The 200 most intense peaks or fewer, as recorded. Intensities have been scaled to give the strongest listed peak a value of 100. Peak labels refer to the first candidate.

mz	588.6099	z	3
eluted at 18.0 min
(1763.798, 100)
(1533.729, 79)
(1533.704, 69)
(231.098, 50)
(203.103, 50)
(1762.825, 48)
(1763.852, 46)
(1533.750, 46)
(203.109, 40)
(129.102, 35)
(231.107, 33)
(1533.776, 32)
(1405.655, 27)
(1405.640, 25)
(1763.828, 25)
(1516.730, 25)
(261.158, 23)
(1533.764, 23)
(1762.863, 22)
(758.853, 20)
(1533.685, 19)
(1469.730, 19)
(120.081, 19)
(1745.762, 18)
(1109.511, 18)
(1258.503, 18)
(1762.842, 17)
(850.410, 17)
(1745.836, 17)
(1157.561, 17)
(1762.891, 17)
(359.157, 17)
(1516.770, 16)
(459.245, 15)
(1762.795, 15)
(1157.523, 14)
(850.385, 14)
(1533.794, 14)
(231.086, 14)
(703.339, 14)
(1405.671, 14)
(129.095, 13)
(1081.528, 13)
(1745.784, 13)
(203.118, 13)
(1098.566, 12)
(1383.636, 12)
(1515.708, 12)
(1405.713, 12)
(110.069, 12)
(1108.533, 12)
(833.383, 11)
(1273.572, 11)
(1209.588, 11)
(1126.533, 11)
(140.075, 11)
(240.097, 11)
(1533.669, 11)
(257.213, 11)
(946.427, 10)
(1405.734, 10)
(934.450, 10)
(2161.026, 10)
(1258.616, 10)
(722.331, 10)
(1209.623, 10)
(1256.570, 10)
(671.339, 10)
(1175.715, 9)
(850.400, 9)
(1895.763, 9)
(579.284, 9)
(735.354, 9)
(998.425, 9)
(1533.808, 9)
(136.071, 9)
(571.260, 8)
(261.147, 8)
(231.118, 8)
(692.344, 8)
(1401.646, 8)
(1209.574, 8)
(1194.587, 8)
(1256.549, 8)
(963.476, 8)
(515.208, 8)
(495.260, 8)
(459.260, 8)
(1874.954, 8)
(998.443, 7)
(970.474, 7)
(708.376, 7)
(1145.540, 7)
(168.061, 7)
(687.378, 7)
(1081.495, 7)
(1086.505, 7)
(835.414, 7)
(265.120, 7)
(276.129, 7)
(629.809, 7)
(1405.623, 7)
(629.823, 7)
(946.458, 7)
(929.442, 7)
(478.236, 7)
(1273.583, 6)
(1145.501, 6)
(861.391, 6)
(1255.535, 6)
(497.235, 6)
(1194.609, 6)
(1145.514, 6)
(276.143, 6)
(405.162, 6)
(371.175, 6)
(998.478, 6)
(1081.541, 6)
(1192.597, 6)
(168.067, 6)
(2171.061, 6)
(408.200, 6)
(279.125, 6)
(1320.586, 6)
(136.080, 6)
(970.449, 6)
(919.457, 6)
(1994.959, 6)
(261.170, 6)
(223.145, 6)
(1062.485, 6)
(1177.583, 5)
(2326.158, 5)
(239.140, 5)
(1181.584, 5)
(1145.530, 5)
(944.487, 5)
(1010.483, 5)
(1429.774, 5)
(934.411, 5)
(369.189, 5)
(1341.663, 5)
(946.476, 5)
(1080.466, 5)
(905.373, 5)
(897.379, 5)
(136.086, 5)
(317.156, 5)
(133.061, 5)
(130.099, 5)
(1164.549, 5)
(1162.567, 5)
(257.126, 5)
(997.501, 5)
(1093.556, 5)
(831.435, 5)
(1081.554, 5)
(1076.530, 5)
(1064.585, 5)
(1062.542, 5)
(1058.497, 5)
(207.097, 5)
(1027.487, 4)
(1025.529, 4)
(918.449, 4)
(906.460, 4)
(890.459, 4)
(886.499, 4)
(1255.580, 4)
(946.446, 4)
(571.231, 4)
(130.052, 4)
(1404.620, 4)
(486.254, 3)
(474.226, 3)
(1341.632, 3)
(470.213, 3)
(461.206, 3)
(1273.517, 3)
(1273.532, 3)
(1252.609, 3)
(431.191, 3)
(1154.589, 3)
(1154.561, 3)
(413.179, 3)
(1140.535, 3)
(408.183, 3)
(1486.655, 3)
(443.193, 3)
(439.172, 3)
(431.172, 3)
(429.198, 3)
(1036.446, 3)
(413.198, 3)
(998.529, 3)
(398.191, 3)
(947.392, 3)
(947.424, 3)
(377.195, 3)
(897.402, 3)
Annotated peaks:
133.06	y1+ +N
261.16	y2+ +K
408.20	y3+ +M[Oxidation]
571.26	y4+ +Y
478.24	y7++ +RDL
1086.51	y8+ +M
1157.56	y9+ +A
579.28	y9++
1258.62	y10+ +T
629.81	y10++
1405.66	y11+ +F
703.34	y11++
1533.73	y12+ +Q
231.10	b2+ +TE
359.16	b3+ +Q
1080.47	b9+
1093.56	y9-CH4SO+
1140.54	y9-NH3+
1194.61	y10-CH4SO+
1341.66	y11-CH4SO+
671.34	y11-CH4SO++
1469.73	y12-CH4SO+
1515.71	y12-H2O+
1516.73	y12-NH3+
758.85	y12-NH3++
474.23	b8-H2O++
1062.49	b9-H2O+
1486.66	b12-NH3+
203.10	a2+
1763.83	p+
120.08	Imm-F
Best hit: TEQFTAMRDLYM[Oxidation]KN, 0.95
Mods: oxidation on M12; Molecular formula: C75H118N20O25S2; Calculated monoisotopic mass: 1762.8018 Da; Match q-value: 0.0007; Measured neutral mass: 1762.808 Da; Order taken from the database: T1-E2, R8-D9

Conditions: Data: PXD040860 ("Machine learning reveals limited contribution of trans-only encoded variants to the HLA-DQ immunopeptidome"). This one is from Homo sapiens. Data were acquired on peptides that had not been treated with a protease. These spectra were measured on TripleTOF 5600.